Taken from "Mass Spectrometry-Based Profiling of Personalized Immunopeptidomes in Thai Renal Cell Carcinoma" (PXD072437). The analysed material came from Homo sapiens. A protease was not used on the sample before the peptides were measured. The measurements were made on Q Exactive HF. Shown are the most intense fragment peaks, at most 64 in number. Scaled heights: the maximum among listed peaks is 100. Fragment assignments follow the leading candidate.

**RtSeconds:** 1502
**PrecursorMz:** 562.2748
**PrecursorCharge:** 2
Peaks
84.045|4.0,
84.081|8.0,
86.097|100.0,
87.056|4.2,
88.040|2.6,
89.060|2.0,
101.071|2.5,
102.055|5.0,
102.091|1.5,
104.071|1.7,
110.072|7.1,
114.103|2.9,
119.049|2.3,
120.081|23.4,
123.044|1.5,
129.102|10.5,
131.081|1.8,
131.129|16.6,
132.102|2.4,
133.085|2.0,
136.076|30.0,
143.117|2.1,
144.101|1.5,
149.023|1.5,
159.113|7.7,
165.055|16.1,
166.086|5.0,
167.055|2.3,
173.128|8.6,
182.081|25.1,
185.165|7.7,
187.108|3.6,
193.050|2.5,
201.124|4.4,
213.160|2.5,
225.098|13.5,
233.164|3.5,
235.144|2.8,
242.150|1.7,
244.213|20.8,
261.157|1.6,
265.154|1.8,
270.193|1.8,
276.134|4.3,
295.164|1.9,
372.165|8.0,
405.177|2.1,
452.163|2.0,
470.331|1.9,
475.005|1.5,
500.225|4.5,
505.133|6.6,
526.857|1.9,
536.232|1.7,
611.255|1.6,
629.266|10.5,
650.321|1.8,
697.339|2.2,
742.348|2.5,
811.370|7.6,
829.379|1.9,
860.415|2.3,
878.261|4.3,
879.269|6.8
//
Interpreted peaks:
| m/z | ion |
|---|---|
| 182.081 | y1 |
| 295.164 | y2 |
| 225.098 | b2 |
| 372.165 | b3 |
| 500.225 | b4 |
| 629.266 | b5 |
| 742.348 | b6 |
| 829.379 | b7 |
| 611.255 | b5-H2O |
| 811.370 | b7-H2O |
| 173.128 | int LS-CO |
| 201.124 | int LS |
| 276.134 | int FQ |
| 405.177 | int FQE |
| 84.045 | immonium E-H2O |
| 86.097 | immonium L/I |
| 101.071 | immonium Q |
| 102.055 | immonium E |
| 110.072 | immonium H |
| 120.081 | immonium F |
| 136.076 | immonium Y |
Candidate peptides:
* SHFQELSIY 99%
Mods: none
Molecular formula: C52H74N12O16
Calculated mass: 1122.5346 Da
Error: +0.4 ppm
Bond coverage: 7 of 8
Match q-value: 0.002
Precursor neutral mass: 1122.535 Da